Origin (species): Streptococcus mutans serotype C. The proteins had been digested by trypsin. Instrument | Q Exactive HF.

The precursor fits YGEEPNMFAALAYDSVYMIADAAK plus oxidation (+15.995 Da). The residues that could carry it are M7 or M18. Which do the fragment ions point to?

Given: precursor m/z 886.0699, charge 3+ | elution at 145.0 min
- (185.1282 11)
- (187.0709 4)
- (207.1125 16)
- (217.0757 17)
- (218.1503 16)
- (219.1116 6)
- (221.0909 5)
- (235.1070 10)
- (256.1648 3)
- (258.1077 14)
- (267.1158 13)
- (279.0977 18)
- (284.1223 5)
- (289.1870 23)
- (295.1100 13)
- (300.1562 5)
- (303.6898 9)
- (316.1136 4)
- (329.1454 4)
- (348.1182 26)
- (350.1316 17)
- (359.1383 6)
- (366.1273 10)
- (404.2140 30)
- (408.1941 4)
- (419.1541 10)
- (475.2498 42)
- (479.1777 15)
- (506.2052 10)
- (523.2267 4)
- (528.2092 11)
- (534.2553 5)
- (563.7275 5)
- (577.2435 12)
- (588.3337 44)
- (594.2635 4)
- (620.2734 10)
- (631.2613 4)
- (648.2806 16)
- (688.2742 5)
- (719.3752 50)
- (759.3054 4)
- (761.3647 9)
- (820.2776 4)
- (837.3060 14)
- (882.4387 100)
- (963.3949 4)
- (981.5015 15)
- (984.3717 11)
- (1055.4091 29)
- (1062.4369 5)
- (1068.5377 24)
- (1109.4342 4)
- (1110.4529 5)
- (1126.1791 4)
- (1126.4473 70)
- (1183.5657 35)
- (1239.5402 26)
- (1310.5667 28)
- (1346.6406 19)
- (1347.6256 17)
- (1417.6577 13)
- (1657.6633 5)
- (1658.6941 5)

The location is M7: YGEEPNM[Oxidation]FAALAYDSVYMIADAAK. The site that agrees with y7 at 719.3752, y8 at 882.4387 and b10 at 1126.4473 is M7 and not M18.

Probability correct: 99%
What each peak is: 185.1282 -> int AL, 187.0709 -> int GE, 207.1125 -> int AY-CO, 218.1503 -> y2, 219.1116 -> int FA, 221.0909 -> b2, 235.1070 -> int AY, 256.1648 -> int AAL, 258.1077 -> int ADA, 267.1158 -> int M[Oxidation]F-CO, 279.0977 -> int YD, 289.1870 -> y3, 295.1100 -> int M[Oxidation]F, 300.1562 -> int IAD, 316.1136 -> int GEE, 329.1454 -> int ADAA, 348.1182 -> int YDS-H2O, 350.1316 -> b3, 359.1383 -> int PNM[Oxidation], 366.1273 -> int YDS, 404.2140 -> y4, 408.1941 -> int YMI, 475.2498 -> y5, 479.1777 -> b4, 506.2052 -> int PNM[Oxidation]F, 577.2435 -> int PNM[Oxidation]FA, 588.3337 -> y6, 648.2806 -> int PNM[Oxidation]FAA, 719.3752 -> y7, 820.2776 -> b7-NH3, 837.3060 -> b7, 882.4387 -> y8, 981.5015 -> y9, 984.3717 -> b8, 1055.4091 -> b9, 1068.5377 -> y10, 1109.4342 -> b10-NH3, 1126.4473 -> b10, 1183.5657 -> y11, 1239.5402 -> b11, 1310.5667 -> b12, 1346.6406 -> y12, 1417.6577 -> y13, 1657.6633 -> b15-H2O